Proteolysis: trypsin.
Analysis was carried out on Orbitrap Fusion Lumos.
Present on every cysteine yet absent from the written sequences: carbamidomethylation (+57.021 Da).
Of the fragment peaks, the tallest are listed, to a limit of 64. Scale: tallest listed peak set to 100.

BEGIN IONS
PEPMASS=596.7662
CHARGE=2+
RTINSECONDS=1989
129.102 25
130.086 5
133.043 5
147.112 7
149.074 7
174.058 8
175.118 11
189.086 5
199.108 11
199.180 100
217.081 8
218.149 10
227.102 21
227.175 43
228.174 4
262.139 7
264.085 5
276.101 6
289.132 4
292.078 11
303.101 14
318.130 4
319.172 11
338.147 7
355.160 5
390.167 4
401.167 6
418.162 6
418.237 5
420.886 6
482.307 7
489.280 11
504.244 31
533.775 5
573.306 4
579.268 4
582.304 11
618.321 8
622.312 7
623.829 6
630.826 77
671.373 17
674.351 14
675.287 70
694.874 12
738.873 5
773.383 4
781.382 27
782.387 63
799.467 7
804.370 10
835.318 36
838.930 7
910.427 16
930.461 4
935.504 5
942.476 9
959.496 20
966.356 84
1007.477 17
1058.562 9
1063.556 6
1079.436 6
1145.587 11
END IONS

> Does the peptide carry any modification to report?
No, none.

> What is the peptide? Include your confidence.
{"IIMCPQCDR": "very strong"}

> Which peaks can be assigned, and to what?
{"175.118": "y1", "675.287": "y5", "338.147": "y5(2+)", "835.318": "y6", "418.162": "y6(2+)", "966.356": "y7", "1079.436": "y8", "227.175": "b2", "199.180": "a2", "133.043": "imm(C(cam))"}
Probably co-isolated: LISETTSVCKPEQVAK [z=3] - y1 147.112, y2 218.149, y6 671.373, y7 799.467, y8 959.496, y9 1058.562